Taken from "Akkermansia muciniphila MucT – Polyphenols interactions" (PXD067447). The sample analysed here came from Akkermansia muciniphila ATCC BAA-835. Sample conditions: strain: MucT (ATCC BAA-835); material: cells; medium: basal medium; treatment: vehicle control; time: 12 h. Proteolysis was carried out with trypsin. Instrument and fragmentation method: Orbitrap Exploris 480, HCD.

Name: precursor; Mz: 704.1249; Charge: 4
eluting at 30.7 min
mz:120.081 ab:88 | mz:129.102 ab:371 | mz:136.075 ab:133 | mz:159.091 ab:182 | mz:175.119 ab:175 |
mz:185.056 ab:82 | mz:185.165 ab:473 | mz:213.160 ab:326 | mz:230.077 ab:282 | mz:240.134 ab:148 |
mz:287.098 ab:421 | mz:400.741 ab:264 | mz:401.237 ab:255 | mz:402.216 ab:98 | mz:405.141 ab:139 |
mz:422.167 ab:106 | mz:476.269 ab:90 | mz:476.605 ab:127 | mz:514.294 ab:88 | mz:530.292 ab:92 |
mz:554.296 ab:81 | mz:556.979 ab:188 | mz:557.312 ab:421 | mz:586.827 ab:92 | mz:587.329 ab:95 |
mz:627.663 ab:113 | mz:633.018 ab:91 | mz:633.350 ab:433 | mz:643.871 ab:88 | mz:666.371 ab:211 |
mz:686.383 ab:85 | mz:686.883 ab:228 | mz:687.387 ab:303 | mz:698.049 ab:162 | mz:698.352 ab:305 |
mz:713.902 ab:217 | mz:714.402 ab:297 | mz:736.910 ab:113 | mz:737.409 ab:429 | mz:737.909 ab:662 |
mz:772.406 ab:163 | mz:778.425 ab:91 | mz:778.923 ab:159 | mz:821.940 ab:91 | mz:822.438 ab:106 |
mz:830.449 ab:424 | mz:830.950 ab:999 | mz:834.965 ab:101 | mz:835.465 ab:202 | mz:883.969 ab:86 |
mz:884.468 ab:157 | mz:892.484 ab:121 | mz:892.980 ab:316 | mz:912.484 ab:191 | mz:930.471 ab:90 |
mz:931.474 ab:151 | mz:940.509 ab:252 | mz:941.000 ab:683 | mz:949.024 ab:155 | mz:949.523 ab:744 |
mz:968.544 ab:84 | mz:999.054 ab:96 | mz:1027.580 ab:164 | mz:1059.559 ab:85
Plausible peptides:
#1 EKQLPAMDDAFAEKVLPGKNLEELK, probability 60%
#2 anything else, probability 40%
Precursor neutral mass: 2812.470 Da
Ion assignments: y(9) (1027.580); y(9)^2 (514.294); y(21)^3 (772.406); y(1)-18 (129.102); b(2)-18 (240.134); Imm-F (120.081)